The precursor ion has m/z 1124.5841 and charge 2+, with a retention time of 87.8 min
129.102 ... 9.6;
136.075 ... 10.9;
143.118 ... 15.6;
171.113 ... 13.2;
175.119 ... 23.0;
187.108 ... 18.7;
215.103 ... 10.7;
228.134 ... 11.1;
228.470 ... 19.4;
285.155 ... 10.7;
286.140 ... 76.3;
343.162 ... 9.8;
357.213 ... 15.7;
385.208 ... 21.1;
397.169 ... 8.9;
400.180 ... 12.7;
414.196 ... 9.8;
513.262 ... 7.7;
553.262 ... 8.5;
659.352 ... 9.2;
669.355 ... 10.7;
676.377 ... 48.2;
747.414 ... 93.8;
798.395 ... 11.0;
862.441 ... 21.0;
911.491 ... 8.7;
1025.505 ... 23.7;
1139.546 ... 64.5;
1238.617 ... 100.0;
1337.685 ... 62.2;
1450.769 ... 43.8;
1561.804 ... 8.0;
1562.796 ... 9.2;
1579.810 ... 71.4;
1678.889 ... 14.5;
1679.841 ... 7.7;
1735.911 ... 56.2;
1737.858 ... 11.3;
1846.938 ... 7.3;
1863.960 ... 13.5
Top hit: GIDVQGVELVVNYDAPQYLR, almost certain, 99%
Modifications: none
Theoretical neutral mass: 2247.1535 Da
Explained intensity: 94%
Protein: ATP-dependent RNA helicase DDX51 (DDX51, Q8N8A6)
Species: Homo sapiens
Observed mass: 2247.154 Da
Residues the ladder does not order: G1-I2, P16-L19
Peak identities:
mz,ion
136.075,imm. Y
143.118,a2
171.113,b2
175.119,y1
187.108,internal DV-CO
215.103,internal DV
228.134,internal VQ
285.155,internal VQG
286.140,b3
343.162,internal DVQ
357.213,a4
385.208,b4
400.180,internal DVQG
414.196,internal QGVE
513.262,b5
553.262,b6-NH3
659.352,y5-NH3
669.355,b7
676.377,y5
747.414,y6
798.395,b8
862.441,y7
911.491,b9
1025.505,y8
1139.546,y9
1238.617,y10
1337.685,y11
1450.769,y12
1561.804,y13-H2O
1562.796,y13-NH3
1579.810,y13
1678.889,y14
1735.911,y15
1846.938,y16-NH3
1863.960,y16

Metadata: The sample was sourced from Homo sapiens. The sample: strain: HEK-293T; material: nuclear extract; extract: mNeonGreen-Trap immunoprecipitation. Peptides were produced with trypsin as the protease. Measured on Orbitrap Exploris 480 (HCD).